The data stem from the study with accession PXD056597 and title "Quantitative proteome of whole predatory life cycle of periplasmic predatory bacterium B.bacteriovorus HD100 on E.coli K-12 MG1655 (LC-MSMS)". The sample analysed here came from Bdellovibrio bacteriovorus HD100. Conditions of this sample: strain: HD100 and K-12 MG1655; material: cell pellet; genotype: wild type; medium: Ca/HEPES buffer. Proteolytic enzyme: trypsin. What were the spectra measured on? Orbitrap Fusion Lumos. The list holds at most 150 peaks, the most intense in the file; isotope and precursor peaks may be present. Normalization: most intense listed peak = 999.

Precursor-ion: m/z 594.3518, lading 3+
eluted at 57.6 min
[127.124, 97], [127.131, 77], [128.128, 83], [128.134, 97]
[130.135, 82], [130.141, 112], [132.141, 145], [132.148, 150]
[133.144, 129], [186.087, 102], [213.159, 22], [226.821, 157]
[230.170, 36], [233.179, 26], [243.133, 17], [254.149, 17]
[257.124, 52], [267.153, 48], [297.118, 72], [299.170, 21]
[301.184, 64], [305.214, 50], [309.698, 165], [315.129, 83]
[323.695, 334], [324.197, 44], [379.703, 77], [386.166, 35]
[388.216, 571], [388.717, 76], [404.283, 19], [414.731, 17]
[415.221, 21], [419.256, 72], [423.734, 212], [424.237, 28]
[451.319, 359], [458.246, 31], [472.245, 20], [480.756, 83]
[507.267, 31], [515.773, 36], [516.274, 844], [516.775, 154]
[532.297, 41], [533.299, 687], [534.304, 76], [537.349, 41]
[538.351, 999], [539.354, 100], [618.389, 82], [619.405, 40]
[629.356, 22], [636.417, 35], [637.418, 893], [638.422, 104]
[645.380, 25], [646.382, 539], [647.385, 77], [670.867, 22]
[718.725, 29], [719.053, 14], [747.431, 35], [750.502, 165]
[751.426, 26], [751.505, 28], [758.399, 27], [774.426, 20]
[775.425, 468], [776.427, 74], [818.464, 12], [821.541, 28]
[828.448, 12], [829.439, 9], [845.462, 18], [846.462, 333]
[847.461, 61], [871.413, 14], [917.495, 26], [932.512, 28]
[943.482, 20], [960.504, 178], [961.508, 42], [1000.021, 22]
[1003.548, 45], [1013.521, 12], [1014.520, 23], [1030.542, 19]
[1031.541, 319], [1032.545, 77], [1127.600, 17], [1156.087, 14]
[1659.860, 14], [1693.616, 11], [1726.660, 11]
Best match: [+304.2071]-NNIEANAIVSK[+304.2071] [almost certain, 99%]
Modified residues: a TMTpro tag on the N-terminus and a TMTpro tag on K11
Monoisotopic mass: 1780.0340 Da
Mass error: -0.2 ppm
Taxon: Bdellovibrio bacteriovorus
Neutral mass: 1780.034 Da
Order not fixed by the main ion series: none
Peak labels:
y2: 538.351
y3: 637.418
b2-17: 516.274
b2: 533.299
b3: 646.382
b4: 775.425
y1: 451.319
b5: 846.462
b7: 1031.541
b6: 960.504
y4: 750.502
tag reporter: 132.148
tag reporter: 132.141
tag reporter: 133.144
tag reporter: 130.141
y3 iso1: 638.422
internal AN: 186.087
y2 iso1: 539.354
tag reporter: 128.134
tag reporter: 127.124
tag reporter: 128.128
internal EAN: 315.129
tag reporter: 130.135
a3: 618.389
tag reporter: 127.131
b3 iso1: 647.385
b7 iso1: 1032.545
b2 iso1: 534.304
b4 iso1: 776.427
b1: 419.256
internal EAN-18: 297.118
b5 iso1: 847.461
internal ANA: 257.124
whole tag: 305.214
a7: 1003.548
b6 iso1: 961.508
y3-18: 619.405
internal EANA: 386.166
a4: 747.431
a6: 932.512
y4 iso1: 751.505
y5: 821.541
b4-17: 758.399
b7-17: 1014.520
b3-17: 629.356
internal IV: 213.159
internal NAI: 299.170
b6-17: 943.482
internal IE: 243.133
b8-17: 1127.600
b7-18: 1013.521
a5: 818.464
b5-18: 828.448
b5-17: 829.439